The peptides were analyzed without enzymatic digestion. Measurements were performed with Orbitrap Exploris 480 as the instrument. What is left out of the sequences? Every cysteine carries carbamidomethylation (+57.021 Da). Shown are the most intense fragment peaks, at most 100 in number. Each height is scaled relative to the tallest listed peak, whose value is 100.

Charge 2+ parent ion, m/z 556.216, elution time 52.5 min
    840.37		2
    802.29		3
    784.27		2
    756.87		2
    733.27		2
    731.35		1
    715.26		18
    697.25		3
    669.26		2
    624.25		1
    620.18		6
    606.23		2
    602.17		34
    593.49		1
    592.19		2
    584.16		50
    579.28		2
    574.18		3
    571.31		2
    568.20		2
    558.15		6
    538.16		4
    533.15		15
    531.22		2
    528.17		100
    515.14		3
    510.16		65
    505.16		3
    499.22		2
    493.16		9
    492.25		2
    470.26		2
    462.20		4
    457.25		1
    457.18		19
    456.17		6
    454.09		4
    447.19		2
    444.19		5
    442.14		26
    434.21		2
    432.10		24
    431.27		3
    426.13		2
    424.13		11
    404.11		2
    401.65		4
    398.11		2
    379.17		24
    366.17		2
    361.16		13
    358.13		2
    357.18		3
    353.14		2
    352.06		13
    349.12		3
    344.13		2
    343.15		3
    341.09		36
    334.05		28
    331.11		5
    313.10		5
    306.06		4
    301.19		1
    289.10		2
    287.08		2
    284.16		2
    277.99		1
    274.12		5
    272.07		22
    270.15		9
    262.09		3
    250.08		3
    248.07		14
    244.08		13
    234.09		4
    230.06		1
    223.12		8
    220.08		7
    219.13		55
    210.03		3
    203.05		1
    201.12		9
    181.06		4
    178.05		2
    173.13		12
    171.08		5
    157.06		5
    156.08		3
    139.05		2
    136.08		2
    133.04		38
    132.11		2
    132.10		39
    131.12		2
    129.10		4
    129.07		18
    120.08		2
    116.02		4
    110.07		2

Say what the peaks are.
y1 = 132.10, y2 = 219.13, y3 = 379.17, y4 = 492.25, y5 = 579.28, y7 = 840.37, b2 = 272.07, b3 = 432.10, b4 = 533.15, b5 = 620.18, b6 = 733.27, y2-H2O = 201.12, y3-H2O = 361.16, b4-H2O = 515.14, b5-H2O = 602.17, b6-H2O = 715.26, a2 = 244.08, a3 = 404.11, a4 = 505.16, internal-CTS-H2O = 331.11, internal-CTS = 349.12, internal-CTSI = 462.20, C(cam) immonium = 133.04

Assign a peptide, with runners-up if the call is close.
[Gln->pyro-Glu]-QCCTSICSL (almost certain)

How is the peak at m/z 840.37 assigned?
m/z 840.37 is identified as y7, representing the last 7 residues (CTSICSL), charge 1+.

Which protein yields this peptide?
Insulin (INS, P01308), residues 94 to 102.